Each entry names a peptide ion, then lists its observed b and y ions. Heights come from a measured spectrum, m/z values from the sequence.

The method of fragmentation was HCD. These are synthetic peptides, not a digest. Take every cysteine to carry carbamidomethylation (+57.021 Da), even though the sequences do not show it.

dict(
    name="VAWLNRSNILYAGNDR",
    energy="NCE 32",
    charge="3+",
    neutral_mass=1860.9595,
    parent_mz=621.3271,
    data=[(171.113, 20.0, "b(2)"), (175.119, 27.0, "y(1)"), (290.146, 1.0, "y(2)"), (348.159, 4.0, "y(6)++"), (357.192, 11.0, "b(3)"), (404.189, 3.0, "y(3)"), (461.210, 38.0, "y(4)"), (470.276, 1.0, "b(4)"), (471.251, 11.0, "b(8)++"), (527.793, 7.0, "b(9)++"), (532.247, 60.0, "y(5)"), (584.319, 1.0, "b(5)"), (639.831, 3.0, "y(11)++"), (695.311, 100.0, "y(6)"), (696.853, 29.0, "y(12)++"), (701.385, 2.0, "b(12)++"), (740.420, 1.0, "b(6)"), (753.395, 36.0, "y(13)++"), (808.395, 30.0, "y(7)"), (827.452, 2.0, "b(7)"), (846.434, 61.0, "y(14)++"), (881.953, 27.0, "y(15)++"), (921.479, 2.0, "y(8)"), (941.495, 32.0, "b(8)"), (1054.579, 20.0, "b(9)"), (1122.554, 2.0, "y(10)"), (1167.663, 9.0, "b(10)")]
)

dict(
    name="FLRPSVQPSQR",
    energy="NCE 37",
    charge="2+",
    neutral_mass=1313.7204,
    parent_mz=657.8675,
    data=[(175.119, 34.0, "y(1)"), (261.160, 12.0, "b(2)"), (303.178, 4.0, "y(2)"), (414.740, 4.0, "b(7)++"), (417.261, 32.0, "b(3)"), (449.741, 8.0, "y(8)++"), (487.262, 20.0, "y(4)"), (527.791, 6.0, "y(9)++"), (584.333, 4.0, "y(10)++"), (601.346, 4.0, "b(5)"), (615.321, 8.0, "y(5)"), (700.414, 14.0, "b(6)"), (714.389, 6.0, "y(6)"), (801.421, 10.0, "y(7)"), (828.473, 38.0, "b(7)"), (898.474, 100.0, "y(8)"), (1012.557, 6.0, "b(9)"), (1140.616, 6.0, "b(10)")]
)

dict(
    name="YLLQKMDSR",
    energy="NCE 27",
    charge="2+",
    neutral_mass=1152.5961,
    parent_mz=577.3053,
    data=[(175.119, 8.0, "y(1)"), (262.151, 100.0, "y(2)"), (277.155, 75.0, "b(2)"), (318.660, 1.0, "y(5)++"), (377.178, 6.0, "y(3)"), (382.690, 7.0, "y(6)++"), (390.239, 12.0, "b(3)"), (439.232, 64.0, "y(7)++"), (495.774, 28.0, "y(8)++"), (508.218, 26.0, "y(4)"), (518.297, 5.0, "b(4)"), (636.313, 40.0, "y(5)"), (646.392, 3.0, "b(5)"), (764.372, 42.0, "y(6)"), (777.433, 3.0, "b(6)"), (892.460, 46.0, "b(7)")]
)

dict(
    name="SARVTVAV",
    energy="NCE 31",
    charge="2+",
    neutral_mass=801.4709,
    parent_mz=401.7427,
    data=[(118.086, 80.0, "y(1)"), (159.076, 3.0, "b(2)"), (189.123, 49.0, "y(2)"), (258.150, 7.0, "b(5)++"), (315.178, 12.0, "b(3)"), (414.246, 6.0, "b(4)"), (488.308, 2.0, "y(5)"), (515.294, 59.0, "b(5)"), (614.362, 100.0, "b(6)"), (685.399, 77.0, "b(7)")]
)

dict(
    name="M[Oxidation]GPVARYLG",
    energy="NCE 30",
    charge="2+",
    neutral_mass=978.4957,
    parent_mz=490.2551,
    data=[(189.123, 11.0, "y(2)"), (205.064, 47.0, "b(2)"), (302.117, 7.0, "b(3)"), (314.665, 5.0, "b(6)++"), (388.227, 85.0, "y(7)++"), (396.197, 17.0, "b(7)++"), (401.185, 3.0, "b(4)"), (416.737, 5.0, "y(8)++"), (452.739, 8.0, "b(8)++"), (508.288, 19.0, "y(4)"), (579.325, 86.0, "y(5)"), (628.324, 7.0, "b(6)"), (678.393, 38.0, "y(6)"), (775.446, 100.0, "y(7)"), (791.387, 19.0, "b(7)"), (832.468, 53.0, "y(8)")]
)

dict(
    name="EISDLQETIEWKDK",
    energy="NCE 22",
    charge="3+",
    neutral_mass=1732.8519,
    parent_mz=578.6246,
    data=[(243.134, 3.0, "b(2)"), (409.724, 1.0, "y(6)++"), (460.248, 3.0, "y(7)++"), (524.769, 8.0, "y(8)++"), (576.314, 2.0, "y(4)"), (588.798, 22.0, "y(9)++"), (645.340, 28.0, "y(10)++"), (702.854, 27.0, "y(11)++"), (705.357, 2.0, "y(5)"), (746.370, 100.0, "y(12)++"), (802.912, 1.0, "y(13)++"), (818.441, 1.0, "y(6)"), (919.488, 2.0, "y(7)"), (1048.531, 2.0, "y(8)")]
)

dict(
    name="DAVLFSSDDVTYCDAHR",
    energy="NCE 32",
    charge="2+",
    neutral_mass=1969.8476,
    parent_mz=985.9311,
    data=[(175.119, 11.0, "y(1)"), (187.071, 33.0, "b(2)"), (286.140, 100.0, "b(3)"), (312.178, 6.0, "y(2)"), (383.215, 26.0, "y(3)"), (399.224, 21.0, "b(4)"), (498.242, 5.0, "y(4)"), (546.292, 2.0, "b(5)"), (658.273, 10.0, "y(5)"), (713.289, 2.0, "y(12)++"), (786.823, 3.0, "y(13)++"), (821.336, 17.0, "y(6)"), (843.365, 2.0, "y(14)++"), (922.384, 32.0, "y(7)"), (1021.452, 23.0, "y(8)"), (1136.479, 17.0, "y(9)"), (1251.506, 11.0, "y(10)"), (1338.538, 19.0, "y(11)"), (1425.570, 48.0, "y(12)"), (1572.638, 27.0, "y(13)"), (1685.722, 7.0, "y(14)")]
)

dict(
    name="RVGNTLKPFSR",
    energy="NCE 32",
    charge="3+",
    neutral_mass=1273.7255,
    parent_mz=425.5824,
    data=[(175.119, 6.0, "y(1)"), (253.640, 16.0, "y(4)++"), (256.177, 2.0, "b(2)"), (262.151, 4.0, "y(2)"), (313.198, 2.0, "b(3)"), (317.687, 2.0, "y(5)++"), (409.219, 11.0, "y(3)"), (427.241, 10.0, "b(4)"), (433.764, 1.0, "b(8)++"), (506.272, 100.0, "y(4)"), (510.285, 6.0, "y(9)++"), (528.289, 35.0, "b(5)"), (634.367, 15.0, "y(5)"), (641.373, 17.0, "b(6)"), (747.451, 1.0, "y(6)"), (769.468, 5.0, "b(7)")]
)

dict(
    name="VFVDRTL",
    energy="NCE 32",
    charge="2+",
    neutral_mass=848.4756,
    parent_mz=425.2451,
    data=[(132.102, 5.0, "y(1)"), (233.150, 1.0, "y(2)"), (247.144, 12.0, "b(2)"), (389.251, 16.0, "y(3)"), (504.278, 26.0, "y(4)"), (603.346, 100.0, "y(5)"), (750.414, 52.0, "y(6)")]
)

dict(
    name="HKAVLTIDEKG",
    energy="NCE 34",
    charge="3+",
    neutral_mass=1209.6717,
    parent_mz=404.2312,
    data=[(204.134, 100.0, "y(2)"), (218.637, 6.0, "b(4)++"), (266.161, 41.0, "b(2)"), (275.179, 5.0, "b(5)++"), (281.148, 2.0, "y(5)++"), (325.703, 5.0, "b(6)++"), (333.177, 55.0, "y(3)"), (337.198, 34.0, "b(3)"), (382.245, 4.0, "b(7)++"), (436.267, 41.0, "b(4)"), (439.758, 2.0, "b(8)++"), (448.204, 99.0, "y(4)"), (537.314, 14.0, "y(10)++"), (549.351, 13.0, "b(5)"), (561.288, 37.0, "y(5)"), (650.398, 16.0, "b(6)"), (662.336, 30.0, "y(6)"), (775.420, 2.0, "y(7)")]
)

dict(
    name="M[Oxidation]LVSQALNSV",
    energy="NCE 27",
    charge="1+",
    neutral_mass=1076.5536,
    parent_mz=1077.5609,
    data=[(261.127, 28.0, "b(2)"), (319.161, 4.0, "y(3)"), (360.195, 59.0, "b(3)"), (432.245, 6.0, "y(4)"), (447.227, 11.0, "b(4)"), (503.282, 8.0, "y(5)"), (575.286, 30.0, "b(5)"), (631.341, 21.0, "y(6)"), (646.323, 100.0, "b(6)"), (718.373, 32.0, "y(7)"), (759.407, 61.0, "b(7)"), (817.441, 9.0, "y(8)"), (873.450, 32.0, "b(8)"), (960.482, 47.0, "b(9)")]
)

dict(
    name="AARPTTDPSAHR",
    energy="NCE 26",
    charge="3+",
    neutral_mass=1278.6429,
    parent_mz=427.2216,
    data=[(143.081, 3.0, "b(2)"), (175.119, 8.0, "y(1)"), (284.154, 100.0, "y(5)++"), (299.183, 9.0, "b(3)"), (312.178, 8.0, "y(2)"), (341.667, 6.0, "y(6)++"), (357.182, 8.0, "b(7)++"), (383.215, 19.0, "y(3)"), (405.709, 2.0, "b(8)++"), (470.247, 39.0, "y(4)"), (497.283, 10.0, "b(5)"), (567.300, 43.0, "y(5)"), (598.331, 9.0, "b(6)"), (604.810, 3.0, "y(11)++"), (682.327, 3.0, "y(6)"), (713.358, 86.0, "b(7)")]
)

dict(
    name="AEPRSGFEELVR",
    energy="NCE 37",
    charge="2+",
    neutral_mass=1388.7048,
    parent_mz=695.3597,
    data=[(175.119, 31.0, "y(1)"), (201.087, 5.0, "b(2)"), (274.187, 2.0, "y(2)"), (387.271, 9.0, "y(3)"), (454.241, 2.0, "b(4)"), (502.228, 1.0, "b(9)++"), (516.314, 7.0, "y(4)"), (546.793, 2.0, "y(9)++"), (595.320, 100.0, "y(10)++"), (645.357, 3.0, "y(5)"), (745.363, 2.0, "b(7)"), (792.425, 2.0, "y(6)"), (849.446, 8.0, "y(7)"), (874.405, 7.0, "b(8)"), (936.479, 24.0, "y(8)"), (1003.448, 17.0, "b(9)"), (1116.532, 6.0, "b(10)"), (1215.600, 2.0, "b(11)")]
)